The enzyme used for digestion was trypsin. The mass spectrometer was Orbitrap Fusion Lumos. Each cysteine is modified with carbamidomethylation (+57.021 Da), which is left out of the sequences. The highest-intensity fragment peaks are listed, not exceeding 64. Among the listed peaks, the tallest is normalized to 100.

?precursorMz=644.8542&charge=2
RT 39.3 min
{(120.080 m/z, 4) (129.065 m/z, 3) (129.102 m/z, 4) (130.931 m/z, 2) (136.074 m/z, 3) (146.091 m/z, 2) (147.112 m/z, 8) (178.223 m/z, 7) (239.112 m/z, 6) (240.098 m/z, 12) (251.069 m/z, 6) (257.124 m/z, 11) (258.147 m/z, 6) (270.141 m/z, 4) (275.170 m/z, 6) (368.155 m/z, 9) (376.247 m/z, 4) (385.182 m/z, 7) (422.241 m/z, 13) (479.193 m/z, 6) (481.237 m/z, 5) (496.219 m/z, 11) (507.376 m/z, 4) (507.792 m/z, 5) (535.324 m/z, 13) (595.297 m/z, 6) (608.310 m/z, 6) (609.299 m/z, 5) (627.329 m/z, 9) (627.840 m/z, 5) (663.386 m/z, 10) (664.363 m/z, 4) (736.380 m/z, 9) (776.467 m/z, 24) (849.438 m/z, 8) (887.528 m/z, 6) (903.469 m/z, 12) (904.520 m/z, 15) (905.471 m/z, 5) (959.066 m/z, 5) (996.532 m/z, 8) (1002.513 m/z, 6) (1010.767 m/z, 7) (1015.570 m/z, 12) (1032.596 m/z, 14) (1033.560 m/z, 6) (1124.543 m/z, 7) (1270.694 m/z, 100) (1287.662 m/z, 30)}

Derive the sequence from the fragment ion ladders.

Converting the precursor at m/z 644.8542 (2+) to neutral mass gives 1287.694 Da.

Series: y; read from: C-terminus; start: water plus a proton (19.018):
y1 147.112: +128.094 = K
y2 275.170: +128.058 = Q
y3 422.241: +147.071 = F
y4 535.324: +113.083 = L/I
y5 663.386: +128.062 = Q
y6 776.467: +113.081 = L/I
y7 904.520: +128.053 = Q
y8 1032.596: +128.076 = Q
End of the y ladder to MH+: 256.11 = maybe Q + Q

For the b series, read from the N-terminus and start from a proton (1.007):
b2 257.124: +256.117 = maybe Q + Q
b3 385.182: +128.058 = Q

Result: [256.117]QQLQLFQK, incomplete where a mass is shown. Read L as L or I.

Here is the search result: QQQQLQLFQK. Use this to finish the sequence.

256.117 = QQ (calculated 256.117)
Its calculated mass is 1287.694 Da, and the precursor gives 1287.694.

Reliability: 99%
Peak identities:
120.080 immonium F
129.102 y1-H2O
147.112 y1
239.112 b2-H2O
240.098 b2-NH3
257.124 b2
258.147 y2-NH3
275.170 y2
368.155 b3-NH3
385.182 b3
422.241 y3
496.219 b4-NH3
535.324 y4
608.310 b5-H2O
609.299 b5-NH3
663.386 y5
736.380 b6-H2O
776.467 y6
904.520 y7
996.532 b8-H2O
1015.570 y8-NH3
1032.596 y8